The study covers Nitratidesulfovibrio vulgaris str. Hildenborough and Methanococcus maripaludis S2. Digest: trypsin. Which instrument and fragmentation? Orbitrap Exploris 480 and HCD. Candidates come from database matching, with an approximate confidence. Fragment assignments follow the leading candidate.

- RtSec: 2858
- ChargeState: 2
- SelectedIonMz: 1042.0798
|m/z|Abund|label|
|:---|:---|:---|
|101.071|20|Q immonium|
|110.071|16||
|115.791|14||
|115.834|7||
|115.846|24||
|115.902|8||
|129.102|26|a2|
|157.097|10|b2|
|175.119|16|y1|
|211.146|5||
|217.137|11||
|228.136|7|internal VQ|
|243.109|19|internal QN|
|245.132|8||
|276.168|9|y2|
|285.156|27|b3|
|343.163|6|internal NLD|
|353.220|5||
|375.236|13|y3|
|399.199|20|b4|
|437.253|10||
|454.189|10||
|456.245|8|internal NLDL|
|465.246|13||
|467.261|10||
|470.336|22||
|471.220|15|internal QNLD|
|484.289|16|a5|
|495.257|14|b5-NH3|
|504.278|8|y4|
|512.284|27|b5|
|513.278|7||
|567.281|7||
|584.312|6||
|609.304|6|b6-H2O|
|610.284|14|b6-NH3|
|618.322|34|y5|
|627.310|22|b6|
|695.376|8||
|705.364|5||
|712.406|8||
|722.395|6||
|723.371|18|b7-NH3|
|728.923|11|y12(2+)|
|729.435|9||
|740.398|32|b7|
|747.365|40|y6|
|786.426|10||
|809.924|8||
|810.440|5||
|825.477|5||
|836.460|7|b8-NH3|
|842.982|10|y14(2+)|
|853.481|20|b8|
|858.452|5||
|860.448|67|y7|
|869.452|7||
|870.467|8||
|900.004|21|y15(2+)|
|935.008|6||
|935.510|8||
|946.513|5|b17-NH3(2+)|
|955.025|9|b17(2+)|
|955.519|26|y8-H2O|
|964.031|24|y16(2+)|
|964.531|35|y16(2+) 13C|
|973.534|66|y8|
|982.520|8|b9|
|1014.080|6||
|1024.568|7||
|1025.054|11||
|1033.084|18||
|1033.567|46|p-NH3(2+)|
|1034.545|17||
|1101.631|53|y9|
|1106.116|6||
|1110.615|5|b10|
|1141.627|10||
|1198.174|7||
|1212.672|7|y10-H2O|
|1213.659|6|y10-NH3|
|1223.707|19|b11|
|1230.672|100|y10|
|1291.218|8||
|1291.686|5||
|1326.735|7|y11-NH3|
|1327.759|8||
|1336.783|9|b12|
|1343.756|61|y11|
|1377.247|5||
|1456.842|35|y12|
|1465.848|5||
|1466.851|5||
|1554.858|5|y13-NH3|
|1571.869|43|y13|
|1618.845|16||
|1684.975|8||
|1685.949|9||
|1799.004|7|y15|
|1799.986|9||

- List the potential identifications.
  GVQNLDLIEKIIENEVTR
Reliability: very high, 99%

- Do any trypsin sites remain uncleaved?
  The number of missed sites is 1: after K10.

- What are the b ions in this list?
  b2, b3, b4, b5, b6, b7, b8, b9, b10, b11, b12 and b17.